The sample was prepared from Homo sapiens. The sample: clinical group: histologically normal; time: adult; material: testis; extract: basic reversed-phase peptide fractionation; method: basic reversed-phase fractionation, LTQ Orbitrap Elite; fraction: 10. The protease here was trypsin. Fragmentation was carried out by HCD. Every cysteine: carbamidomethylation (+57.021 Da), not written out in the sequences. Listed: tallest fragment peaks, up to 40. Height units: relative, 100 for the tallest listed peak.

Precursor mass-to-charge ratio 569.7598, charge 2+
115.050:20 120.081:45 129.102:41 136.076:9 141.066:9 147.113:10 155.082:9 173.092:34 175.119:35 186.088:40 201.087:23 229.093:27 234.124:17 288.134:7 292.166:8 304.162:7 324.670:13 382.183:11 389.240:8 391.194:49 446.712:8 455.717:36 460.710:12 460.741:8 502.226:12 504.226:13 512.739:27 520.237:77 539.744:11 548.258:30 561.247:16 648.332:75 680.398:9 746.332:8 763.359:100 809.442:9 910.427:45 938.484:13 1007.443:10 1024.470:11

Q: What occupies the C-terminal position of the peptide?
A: Arginine, written R.

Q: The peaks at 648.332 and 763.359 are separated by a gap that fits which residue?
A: Gap of 115.027 observed, consistent with residue mass 115.027 for aspartate (D).

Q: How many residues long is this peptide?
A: A total of 9 residues.

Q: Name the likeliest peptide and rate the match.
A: [+43.0058]-ANFDKESER (99%)

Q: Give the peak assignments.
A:
- y1, 175.119
- y2, 304.162
- y3, 391.194
- y4, 520.237
- y5, 648.332
- y5^2, 324.670
- y6, 763.359
- y6^2, 382.183
- y7, 910.427
- y7^2, 455.717
- y8, 1024.470
- y8^2, 512.739
- b1, 115.050
- b2, 229.093
- y4-H2O, 502.226
- y6-NH3, 746.332
- y7-H2O^2, 446.712
- y8-NH3, 1007.443
- y8-NH3^2, 504.226
- precursor-NH3^2, 561.247
- Imm-F, 120.081

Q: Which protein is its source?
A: Importin subunit beta-1 (KPNB1, Q14974), residues 207 to 215.